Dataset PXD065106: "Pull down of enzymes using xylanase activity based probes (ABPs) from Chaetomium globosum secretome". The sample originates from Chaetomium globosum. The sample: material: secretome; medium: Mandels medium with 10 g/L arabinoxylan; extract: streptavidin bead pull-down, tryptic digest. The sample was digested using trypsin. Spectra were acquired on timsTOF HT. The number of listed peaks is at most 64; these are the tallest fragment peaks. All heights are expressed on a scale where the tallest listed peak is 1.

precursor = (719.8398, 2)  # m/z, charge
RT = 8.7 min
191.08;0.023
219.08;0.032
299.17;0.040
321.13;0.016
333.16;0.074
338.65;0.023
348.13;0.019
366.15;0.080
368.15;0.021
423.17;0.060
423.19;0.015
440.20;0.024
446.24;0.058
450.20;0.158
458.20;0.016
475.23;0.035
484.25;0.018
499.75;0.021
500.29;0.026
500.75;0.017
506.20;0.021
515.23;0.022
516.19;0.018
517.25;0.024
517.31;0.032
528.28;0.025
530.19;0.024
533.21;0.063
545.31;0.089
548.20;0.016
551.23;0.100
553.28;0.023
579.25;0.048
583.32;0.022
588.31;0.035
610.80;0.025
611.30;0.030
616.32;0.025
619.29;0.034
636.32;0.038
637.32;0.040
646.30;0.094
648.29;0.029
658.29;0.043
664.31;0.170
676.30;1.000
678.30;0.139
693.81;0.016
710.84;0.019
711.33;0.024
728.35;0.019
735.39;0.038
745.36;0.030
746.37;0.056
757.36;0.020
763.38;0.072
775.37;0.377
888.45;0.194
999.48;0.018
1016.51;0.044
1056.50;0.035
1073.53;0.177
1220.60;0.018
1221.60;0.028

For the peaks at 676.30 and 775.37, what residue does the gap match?
The separation is 99.07, consistent with valine (V) at residue mass 99.07.

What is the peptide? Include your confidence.
SMFGQLVPEN[Deamidated]GMK
Estimated probability: 0.90

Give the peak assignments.
450.20	y4
579.25	y5
676.30	y6
338.65	y6(2+)
775.37	y7
888.45	y8
1016.51	y9
1073.53	y10
1220.60	y11
610.80	y11(2+)
219.08	b2
366.15	b3
423.17	b4
551.23	b5
664.31	b6
763.38	b7
658.29	y6-H2O
757.36	y7-H2O
999.48	y9-NH3
499.75	y9-H2O(2+)
1056.50	y10-NH3
348.13	b3-H2O
533.21	b5-H2O
646.30	b6-H2O
745.36	b7-H2O
191.08	a2
636.32	a6
710.84	precursor-H2O(2+)
299.17	internal-GQL
333.16	internal-FGQ
446.24	internal-FGQL
530.19	internal-PEN[Deamidated]GM
611.30	y11(2+) M+1

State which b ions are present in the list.
b2, b3, b4, b5, b6 and b7.